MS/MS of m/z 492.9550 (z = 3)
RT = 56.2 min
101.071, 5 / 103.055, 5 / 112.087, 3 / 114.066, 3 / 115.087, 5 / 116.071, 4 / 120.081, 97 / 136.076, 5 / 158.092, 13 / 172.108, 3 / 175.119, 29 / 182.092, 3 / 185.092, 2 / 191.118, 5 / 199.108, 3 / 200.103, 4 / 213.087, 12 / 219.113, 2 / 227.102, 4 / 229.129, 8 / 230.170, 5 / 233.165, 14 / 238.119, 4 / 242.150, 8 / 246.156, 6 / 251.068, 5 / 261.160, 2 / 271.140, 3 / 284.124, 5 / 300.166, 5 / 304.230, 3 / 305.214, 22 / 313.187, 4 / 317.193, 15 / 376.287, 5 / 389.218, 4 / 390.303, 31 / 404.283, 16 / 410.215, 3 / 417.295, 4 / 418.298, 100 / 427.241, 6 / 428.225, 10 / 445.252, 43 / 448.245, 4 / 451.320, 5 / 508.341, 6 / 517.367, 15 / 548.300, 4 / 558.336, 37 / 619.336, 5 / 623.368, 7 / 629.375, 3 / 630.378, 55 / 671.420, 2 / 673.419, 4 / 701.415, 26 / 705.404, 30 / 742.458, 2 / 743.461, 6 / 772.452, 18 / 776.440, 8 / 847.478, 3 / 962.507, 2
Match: (+304.21)-IPDAAFIQAAR [99%]
Mods: a TMTpro tag on the N-terminus
Calculated monoisotopic mass: 1475.8421 Da
Precursor error: +0.7 ppm
Matched intensity: 83%
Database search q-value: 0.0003
Organism: Homo sapiens
Precursor neutral mass: 1475.843 Da
Order not shown by the fragments: none
Identified fragments:
101.071, 5 imm. Q / 103.055, 5 ? / 112.087, 3 imm. R-NH3 / 114.066, 3 ? / 115.087, 5 ? / 116.071, 4 ? / 120.081, 97 imm. F / 136.076, 5 ? / 158.092, 13 y(1)-NH3 / 172.108, 3 internal QA-CO / 175.119, 29 y(1) / 182.092, 3 ? / 185.092, 2 internal PD-CO / 191.118, 5 internal AF-CO / 199.108, 3 ? / 200.103, 4 internal QA / 213.087, 12 internal PD / 219.113, 2 internal AF / 227.102, 4 ? / 229.129, 8 y(2)-NH3 / 230.170, 5 ? / 233.165, 14 internal FI-CO / 238.119, 4 ? / 242.150, 8 internal IQ / 246.156, 6 y(2) / 251.068, 5 ? / 261.160, 2 internal FI / 271.140, 3 internal QAA / 284.124, 5 internal PDA / 300.166, 5 y(3)-NH3 / 304.230, 3 ? / 305.214, 22 whole tag / 313.187, 4 internal IQA / 317.193, 15 y(3) / 376.287, 5 ? / 389.218, 4 internal FIQ / 390.303, 31 a(1) / 404.283, 16 ? / 410.215, 3 ? / 417.295, 4 ? / 418.298, 100 b(1) / 427.241, 6 y(4)-H2O / 428.225, 10 y(4)-NH3 / 445.252, 43 y(4) / 448.245, 4 ? / 451.320, 5 ? / 508.341, 6 ? / 517.367, 15 ? / 548.300, 4 ? / 558.336, 37 y(5) / 619.336, 5 ? / 623.368, 7 ? / 629.375, 3 ? / 630.378, 55 b(3) / 671.420, 2 ? / 673.419, 4 a(4) / 701.415, 26 b(4) / 705.404, 30 y(6) / 742.458, 2 ? / 743.461, 6 ? / 772.452, 18 b(5) / 776.440, 8 y(7) / 847.478, 3 y(8) / 962.507, 2 y(9)

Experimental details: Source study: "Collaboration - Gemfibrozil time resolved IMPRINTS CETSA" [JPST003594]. The sample comes from Homo sapiens. Time-resolved IMPRINTS-CETSA (thermal shift proteomics) study of PC3 prostate cancer cells treated with 1 mM gemfibrozil, to find proteins whose thermal stability changes over time after treatment. DMSO control and four treatment times (30 min, 2 h, 6 h, 12 h) in three biological replicates were TMT16-multiplexed per heating temperature and fractionated before LC-MS. Sample conditions: strain: PC3; fraction: 12. Digestion protease: trypsin. Measured on Q Exactive (HCD).